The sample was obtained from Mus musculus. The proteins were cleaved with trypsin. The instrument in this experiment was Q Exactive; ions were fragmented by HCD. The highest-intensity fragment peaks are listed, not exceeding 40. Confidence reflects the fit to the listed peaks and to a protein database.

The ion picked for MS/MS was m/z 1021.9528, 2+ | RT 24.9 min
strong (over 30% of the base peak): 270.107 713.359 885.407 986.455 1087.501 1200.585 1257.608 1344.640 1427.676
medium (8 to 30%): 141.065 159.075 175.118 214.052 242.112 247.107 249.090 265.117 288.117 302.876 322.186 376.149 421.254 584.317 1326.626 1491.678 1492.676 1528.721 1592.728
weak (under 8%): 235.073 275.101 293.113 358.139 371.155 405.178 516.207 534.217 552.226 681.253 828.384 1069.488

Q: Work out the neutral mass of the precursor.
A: That works out to 2041.891 Da: (m/z − 1.00728) × 2.

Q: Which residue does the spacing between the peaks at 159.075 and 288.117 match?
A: The spacing of 129.042 matches glutamate (E), whose residue mass is 129.043.

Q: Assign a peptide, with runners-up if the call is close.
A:
- GTEYTM[Oxidation]SGLTTGDEYVFR, probability 0.99

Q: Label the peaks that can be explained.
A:
m/z 141.065: b2-H2O
m/z 159.075: b2
m/z 175.118: y1
m/z 235.073: int. M[Oxidation]S
m/z 247.107: int. YT-H2O
m/z 249.090: int. TM[Oxidation]
m/z 265.117: int. YT
m/z 270.107: b3-H2O
m/z 275.101: int. EY-H2O
m/z 288.117: b3
m/z 293.113: int. EY
m/z 322.186: y2
m/z 405.178: int. M[Oxidation]SGL
m/z 421.254: y3
m/z 534.217: b5-H2O
m/z 552.226: b5
m/z 584.317: y4
m/z 681.253: b6-H2O
m/z 713.359: y5
m/z 828.384: y6
m/z 885.407: y7
m/z 986.455: y8
m/z 1069.488: y9-H2O
m/z 1087.501: y9
m/z 1200.585: y10
m/z 1257.608: y11
m/z 1326.626: y12-H2O
m/z 1344.640: y12
m/z 1427.676: y13-CH4SO
m/z 1491.678: y13
m/z 1492.676: y13 13C
m/z 1528.721: y14-CH4SO
m/z 1592.728: y14

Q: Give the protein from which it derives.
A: Titin (Ttn, A2ASS6), residues 27928 to 27945.

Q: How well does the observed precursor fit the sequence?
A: The deviation from the calculated m/z of 1021.9542 is -1.4 ppm.